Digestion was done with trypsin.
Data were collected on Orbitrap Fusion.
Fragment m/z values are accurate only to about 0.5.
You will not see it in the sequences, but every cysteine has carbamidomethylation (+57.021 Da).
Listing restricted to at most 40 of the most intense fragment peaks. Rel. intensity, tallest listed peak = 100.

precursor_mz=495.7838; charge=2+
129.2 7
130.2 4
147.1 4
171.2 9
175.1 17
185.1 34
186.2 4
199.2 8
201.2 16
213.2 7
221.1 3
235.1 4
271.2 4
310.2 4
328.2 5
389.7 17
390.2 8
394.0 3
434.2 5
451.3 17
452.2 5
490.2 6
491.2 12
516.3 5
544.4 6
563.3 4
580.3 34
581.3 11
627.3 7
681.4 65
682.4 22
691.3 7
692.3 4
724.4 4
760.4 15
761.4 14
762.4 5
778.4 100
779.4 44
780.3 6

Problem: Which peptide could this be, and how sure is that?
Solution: VIPTEYIR - 99%

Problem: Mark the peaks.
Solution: {"778.4": "y6", "681.4": "y5", "779.4": "y6 isotope", "185.1": "a2", "580.3": "y4", "682.4": "y5 isotope", "389.7": "y6(2+)", "175.1": "y1", "451.3": "y3", "760.4": "y6-H2O", "581.3": "y4 isotope", "213.2": "b2", "452.2": "y3 isotope", "563.3": "y4-NH3", "271.2": "y2-NH3", "310.2": "b3"}

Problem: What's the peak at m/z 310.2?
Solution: At m/z 310.2: b3, corresponding to the first 3 residues (VIP), charge 1+.

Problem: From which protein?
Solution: Homoserine kinase (thrB, Q117D0), residues 187 to 194.

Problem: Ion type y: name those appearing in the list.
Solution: y1, y3, y4, y5 and y6.

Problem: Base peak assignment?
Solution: What appears at m/z 778.4 is y6, namely the last 6 residues (PTEYIR), charge 1+.